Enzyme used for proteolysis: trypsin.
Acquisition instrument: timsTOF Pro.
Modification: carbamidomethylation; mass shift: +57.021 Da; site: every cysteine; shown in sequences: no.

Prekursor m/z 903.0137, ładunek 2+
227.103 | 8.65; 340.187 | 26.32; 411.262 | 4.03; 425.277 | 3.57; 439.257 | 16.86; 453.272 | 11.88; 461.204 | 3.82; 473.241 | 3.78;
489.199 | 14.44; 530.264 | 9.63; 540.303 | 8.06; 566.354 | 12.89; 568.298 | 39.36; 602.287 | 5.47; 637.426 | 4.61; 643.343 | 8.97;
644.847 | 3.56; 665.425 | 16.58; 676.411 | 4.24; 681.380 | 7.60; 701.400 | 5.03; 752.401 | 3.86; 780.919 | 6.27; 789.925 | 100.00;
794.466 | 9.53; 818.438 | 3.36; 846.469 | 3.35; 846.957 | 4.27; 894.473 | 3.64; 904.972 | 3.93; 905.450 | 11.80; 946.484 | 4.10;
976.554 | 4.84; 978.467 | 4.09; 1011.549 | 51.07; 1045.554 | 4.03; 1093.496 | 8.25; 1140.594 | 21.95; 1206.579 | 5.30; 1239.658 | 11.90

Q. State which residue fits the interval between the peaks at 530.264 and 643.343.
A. The separation is 113.079, consistent with leucine or isoleucine (L/I) at residue mass 113.084.

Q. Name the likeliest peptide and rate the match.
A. LLPEIVEPGTIIGYYK - 0.99

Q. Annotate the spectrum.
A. y14^2 = 789.925, y9 = 1011.549, int. PEIVE = 568.298, int. LPE = 340.187, y10 = 1140.594, int. PEIV = 439.257, b6 = 665.425, b5 = 566.354, y11 = 1239.658, b4 = 453.272, y4 = 530.264, b7 = 794.466, y5 = 643.343, int. PE = 227.103, y14-H2O^2 = 780.919, a6 = 637.426, y3 = 473.241, a4 = 425.277, y15^2 = 846.469

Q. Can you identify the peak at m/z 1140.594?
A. m/z 1140.594 is y10: the last 10 residues (EPGTIIGYYK), charge 1+.